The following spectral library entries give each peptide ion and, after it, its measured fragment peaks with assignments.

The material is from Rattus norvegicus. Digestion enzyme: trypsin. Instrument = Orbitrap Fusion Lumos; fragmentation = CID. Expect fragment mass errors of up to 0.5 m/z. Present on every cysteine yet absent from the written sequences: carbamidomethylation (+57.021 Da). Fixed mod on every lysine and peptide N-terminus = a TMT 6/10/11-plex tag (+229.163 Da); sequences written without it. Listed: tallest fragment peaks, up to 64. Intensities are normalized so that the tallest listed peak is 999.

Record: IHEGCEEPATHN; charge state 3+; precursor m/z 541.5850
240.85 80 b2 2+
270.14 267 y2
305.32 170 b3 2+
329.10 97
333.73 272 b4 2+
342.20 82
343.24 110 b1
368.26 121
371.15 173 y3
399.82 392
407.18 246
413.83 413 b5 2+
419.17 73
425.17 83 y4-NH3
432.79 196
442.21 69 y4
464.32 156
473.45 90
476.18 96
477.27 167
478.38 937 b6 2+
479.37 138
480.24 645 b2
481.28 89 b2 iso1
482.60 165
487.95 279
488.56 252
491.71 380
497.70 499 b11 3+
503.71 782
505.43 91
506.26 84
509.07 214
509.76 131
511.35 101
519.36 72
520.16 71
521.10 356
522.21 337
523.27 127
524.01 94
528.95 260
529.87 194
530.66 73
532.43 300
533.65 146
535.74 999 precursor-H2O 3+
591.23 110 b8 2+ or b3-H2O
609.27 215 b3
626.87 310 b9 2+
650.24 233 y6-H2O
655.48 73
666.33 216 b4
668.46 630 b10-H2O 2+ or y6
677.42 276 b10 2+
736.66 74
745.89 116 b11 2+
779.27 69 y7-H2O
797.33 215 y7
923.44 68
924.41 99
925.42 116
1014.41 85 y9
1084.49 155 b7
Est. probability: 99%

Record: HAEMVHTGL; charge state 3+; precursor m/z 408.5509
159.07 48
183.18 43
184.22 42
185.17 44
189.14 34 y2
201.12 43
219.63 51
249.15 40
270.33 97
272.21 33 y3-H2O
277.11 77
284.29 299 b3 2+
290.18 123 y3
302.96 48
312.30 106 b6 3+
330.56 97
331.32 70
336.64 61
340.02 121
345.99 214 b7 3+
349.61 97 b4 2+
350.30 208
358.99 452
361.20 142
362.20 40
364.94 326 b8 3+
367.21 279 b1
368.11 49 b1 iso1
370.96 123
376.29 73
383.97 60
385.15 65
387.56 119
390.92 45
391.96 49
393.36 204
395.75 67
396.69 96
399.47 322 b5 2+
402.65 999 precursor-H2O 3+
427.22 38 y4
438.23 82 b2
453.81 115
455.19 111
467.79 356 b6 2+
508.23 39
509.28 44
518.40 91 b7 2+
526.23 94 y5
537.91 59
539.28 133 a3
546.90 93 b8 2+
555.89 46
567.25 68 b3
605.25 75
612.35 89
631.29 113
632.28 45
639.30 59
657.28 179 y6
658.26 64 y6 iso1
786.38 34 y7
797.39 129 b5
798.43 43 b5 iso1
Est. probability: 99%